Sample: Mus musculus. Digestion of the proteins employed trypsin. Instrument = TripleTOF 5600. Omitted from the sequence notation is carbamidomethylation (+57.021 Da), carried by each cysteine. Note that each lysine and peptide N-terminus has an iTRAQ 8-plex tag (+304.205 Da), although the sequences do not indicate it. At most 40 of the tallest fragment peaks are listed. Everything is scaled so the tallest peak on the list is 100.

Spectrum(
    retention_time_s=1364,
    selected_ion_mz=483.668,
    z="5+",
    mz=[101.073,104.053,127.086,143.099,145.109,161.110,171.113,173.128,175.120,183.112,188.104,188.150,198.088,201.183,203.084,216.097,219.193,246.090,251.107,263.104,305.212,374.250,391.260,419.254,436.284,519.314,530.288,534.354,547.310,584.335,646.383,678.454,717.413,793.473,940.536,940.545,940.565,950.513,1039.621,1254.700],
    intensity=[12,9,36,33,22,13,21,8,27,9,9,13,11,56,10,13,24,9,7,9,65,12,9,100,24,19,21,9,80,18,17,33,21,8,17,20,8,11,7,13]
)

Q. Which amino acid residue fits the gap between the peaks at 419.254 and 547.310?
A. The spacing comes out at 128.056. That corresponds to glutamine (Q), residue mass 128.059.

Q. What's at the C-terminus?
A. Residue: arginine (R).

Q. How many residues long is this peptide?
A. Residue count: 16.

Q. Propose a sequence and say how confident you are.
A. NQVAMNPTNTVFDAKR, firm, 99%

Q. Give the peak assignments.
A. 104.053 = immonium M, 171.113 = VA internal, 175.120 = y1, 188.104 = TN-28 internal, 198.088 = TN-18 internal, 203.084 = AM internal, 216.097 = TN internal, 246.090 = MN internal, 263.104 = FD internal, 305.212 = whole tag, 391.260 = a1, 419.254 = b1, 519.314 = a2, 530.288 = b2-17, 547.310 = b2, 646.383 = b3, 678.454 = y3, 717.413 = b4, 793.473 = y4, 940.545 = y5, 1039.621 = y6, 1254.700 = y8

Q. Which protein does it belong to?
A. Heat shock cognate 71 kDa protein (Hspa8, P63017), residues 57 to 72.

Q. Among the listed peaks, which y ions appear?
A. y1, y3, y4, y5, y6 and y8.